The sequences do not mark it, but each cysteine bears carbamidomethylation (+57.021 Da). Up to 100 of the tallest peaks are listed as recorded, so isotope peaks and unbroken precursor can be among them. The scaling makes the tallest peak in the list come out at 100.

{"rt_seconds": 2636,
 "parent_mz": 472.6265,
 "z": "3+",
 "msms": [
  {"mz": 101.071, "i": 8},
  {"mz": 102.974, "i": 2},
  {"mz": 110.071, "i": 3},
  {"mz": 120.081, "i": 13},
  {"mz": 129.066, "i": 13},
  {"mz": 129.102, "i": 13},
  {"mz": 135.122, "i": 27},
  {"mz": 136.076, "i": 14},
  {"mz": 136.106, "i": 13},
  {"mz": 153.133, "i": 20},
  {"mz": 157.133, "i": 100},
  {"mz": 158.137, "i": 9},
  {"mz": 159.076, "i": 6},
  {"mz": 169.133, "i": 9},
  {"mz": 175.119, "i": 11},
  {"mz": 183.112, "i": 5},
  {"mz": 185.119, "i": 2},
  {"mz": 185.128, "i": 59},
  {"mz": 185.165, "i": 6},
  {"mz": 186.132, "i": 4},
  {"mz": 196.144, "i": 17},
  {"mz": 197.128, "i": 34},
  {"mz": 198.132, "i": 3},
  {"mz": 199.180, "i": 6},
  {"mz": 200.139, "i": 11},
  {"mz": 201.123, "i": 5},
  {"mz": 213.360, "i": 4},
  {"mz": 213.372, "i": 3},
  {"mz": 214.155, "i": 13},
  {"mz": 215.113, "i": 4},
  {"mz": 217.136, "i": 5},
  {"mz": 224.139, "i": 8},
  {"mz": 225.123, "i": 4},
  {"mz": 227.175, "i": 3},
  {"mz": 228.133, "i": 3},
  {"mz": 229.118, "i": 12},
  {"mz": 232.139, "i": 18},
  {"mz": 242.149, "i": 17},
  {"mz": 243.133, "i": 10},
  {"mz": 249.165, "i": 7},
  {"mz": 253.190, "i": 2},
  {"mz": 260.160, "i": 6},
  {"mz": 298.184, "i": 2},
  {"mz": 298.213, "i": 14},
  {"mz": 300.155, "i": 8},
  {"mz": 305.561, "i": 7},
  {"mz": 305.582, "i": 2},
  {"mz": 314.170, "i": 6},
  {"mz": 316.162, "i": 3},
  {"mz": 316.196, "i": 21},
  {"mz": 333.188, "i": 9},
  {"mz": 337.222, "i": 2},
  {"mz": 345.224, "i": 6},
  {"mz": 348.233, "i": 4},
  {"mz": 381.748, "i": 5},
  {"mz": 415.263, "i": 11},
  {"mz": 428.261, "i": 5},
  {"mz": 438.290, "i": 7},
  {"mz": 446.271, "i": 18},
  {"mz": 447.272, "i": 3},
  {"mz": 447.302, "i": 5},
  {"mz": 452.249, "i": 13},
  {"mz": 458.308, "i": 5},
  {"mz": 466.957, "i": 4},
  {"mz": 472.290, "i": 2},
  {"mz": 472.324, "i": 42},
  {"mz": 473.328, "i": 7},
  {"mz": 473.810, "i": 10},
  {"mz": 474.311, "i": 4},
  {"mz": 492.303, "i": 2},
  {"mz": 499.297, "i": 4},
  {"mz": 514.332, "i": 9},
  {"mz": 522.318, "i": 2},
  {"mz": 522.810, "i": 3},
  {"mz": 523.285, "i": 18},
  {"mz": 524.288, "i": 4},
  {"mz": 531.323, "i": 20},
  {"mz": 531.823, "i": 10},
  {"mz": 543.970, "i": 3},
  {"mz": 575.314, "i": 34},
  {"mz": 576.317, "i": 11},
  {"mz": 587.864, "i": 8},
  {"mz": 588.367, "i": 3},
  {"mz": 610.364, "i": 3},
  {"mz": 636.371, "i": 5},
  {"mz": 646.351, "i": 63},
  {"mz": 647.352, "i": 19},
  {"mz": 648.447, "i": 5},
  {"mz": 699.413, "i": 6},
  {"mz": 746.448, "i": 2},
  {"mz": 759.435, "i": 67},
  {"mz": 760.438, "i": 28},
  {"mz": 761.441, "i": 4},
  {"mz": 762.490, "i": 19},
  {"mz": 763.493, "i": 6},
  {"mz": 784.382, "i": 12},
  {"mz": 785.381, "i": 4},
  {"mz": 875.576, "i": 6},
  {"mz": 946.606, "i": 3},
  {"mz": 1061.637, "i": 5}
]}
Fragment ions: 153.133 y1+ +K[+6.0201], 316.196 y2+ +Y, 415.263 y3+ +V, 514.332 y4+ +V, 648.447 y5+ +K[+6.0201], 762.490 y6+ +N, 381.748 y6++, 875.576 y7+ +I, 438.290 y7++, 946.606 y8+ +A, 1061.637 y9+ +D, 531.323 y9++, 587.864 y10++ +I, 242.149 b2+ +QI, 135.122 y1-H2O+, 136.106 y1-NH3+, 298.184 y2-H2O+, 522.318 y9-H2O++, 522.810 y9-NH3++, 224.139 b2-H2O+, 225.123 b2-NH3+, 337.222 b3-H2O+, 452.249 b4-H2O+, 523.285 b5-H2O+, 636.371 b6-H2O+, 492.303 b9-H2O++, 101.071 a1+, 214.155 a2+, 300.155 int. IDA, 348.233 int. NK[+6.0201]V, 447.302 int. NK[+6.0201]VV, 136.076 imm(Y), 524.288 b5-H2O+ 13C, 531.823 y9++ 13C, 588.367 y10++ 13C, 763.493 y6+ 13C
Call: QIIDAINK[+6.0201]VVYK[+6.0201] [confident, 99%]
Molecular formula: C53[13C]12H110N16O18 | Calculated monoisotopic mass: 1414.8587 Da | Precursor error: -0.7 ppm | Intensity explained: 29% | Bond coverage: 10 of 11 | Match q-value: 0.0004 | Protein match: Collagen alpha-3(VI) chain (Col6a3, E9PWQ3) | Organism: Mus musculus | Neutral mass: 1414.858 Da | Residues the ladder does not order: Q1-I2

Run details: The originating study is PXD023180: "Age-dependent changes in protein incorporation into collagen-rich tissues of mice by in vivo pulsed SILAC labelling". The material is from Mus musculus. Peptides were generated by digestion with trypsin. MS2 fragmentation method: HCD.